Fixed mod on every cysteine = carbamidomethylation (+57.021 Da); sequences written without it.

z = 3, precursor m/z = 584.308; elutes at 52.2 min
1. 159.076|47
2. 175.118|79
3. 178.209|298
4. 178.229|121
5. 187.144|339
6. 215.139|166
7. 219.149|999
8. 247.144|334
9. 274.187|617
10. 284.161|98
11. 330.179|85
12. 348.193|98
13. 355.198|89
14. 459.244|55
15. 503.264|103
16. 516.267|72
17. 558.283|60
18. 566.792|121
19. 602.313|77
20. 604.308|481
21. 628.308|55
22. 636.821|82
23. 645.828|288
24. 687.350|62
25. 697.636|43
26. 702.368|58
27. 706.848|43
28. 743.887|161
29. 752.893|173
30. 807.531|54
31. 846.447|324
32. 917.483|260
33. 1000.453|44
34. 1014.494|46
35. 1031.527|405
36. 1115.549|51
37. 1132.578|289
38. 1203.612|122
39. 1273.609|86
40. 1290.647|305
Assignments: 175.118 -> y1+; 274.187 -> y2+; 503.264 -> y4+; 604.308 -> y5+; 846.447 -> y6+; 917.483 -> y7+; 459.244 -> y7++; 1031.527 -> y8+; 516.267 -> y8++; 1132.578 -> y9+; 566.792 -> y9++; 1203.612 -> y10+; 602.313 -> y10++; 1290.647 -> y11+; 645.828 -> y11++; 702.368 -> y12++; 752.893 -> y13++; 247.144 -> b2+; 348.193 -> b3+; 1014.494 -> y8-NH3+; 1115.549 -> y9-NH3+; 558.283 -> y9-NH3++; 1273.609 -> y11-NH3+; 636.821 -> y11-H2O++; 743.887 -> y13-H2O++; 330.179 -> b3-H2O+; 219.149 -> a2+; 159.076 -> SA internal; 187.144 -> TL-CO internal; 215.139 -> TL internal
Assignment: FVTLSATNAK(+114.04)TNDVR
Conf.: 0.99
Calculated mass: 1749.9010 Da | Explained intensity: 88% | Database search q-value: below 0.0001 | Source protein: ATPase WRNIP1 (WRNIP1, Q96S55) | Protein positions: 292-306 | Protein's organism: Homo sapiens | Observed mass: 1749.902 Da

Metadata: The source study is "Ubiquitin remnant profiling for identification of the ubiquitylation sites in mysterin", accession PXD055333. The sample was taken from Homo sapiens. Conditions of this sample: strain: HEK293T; material: cells; genotype: mysterin RING finger and ATPase mutant (H4014N/K2426A/K2775A) overexpression; extract: K-ε-GG ubiquitin remnant peptide enrichment. Digested with trypsin. Fragmentation by HCD; spectra measured on Orbitrap Fusion Lumos.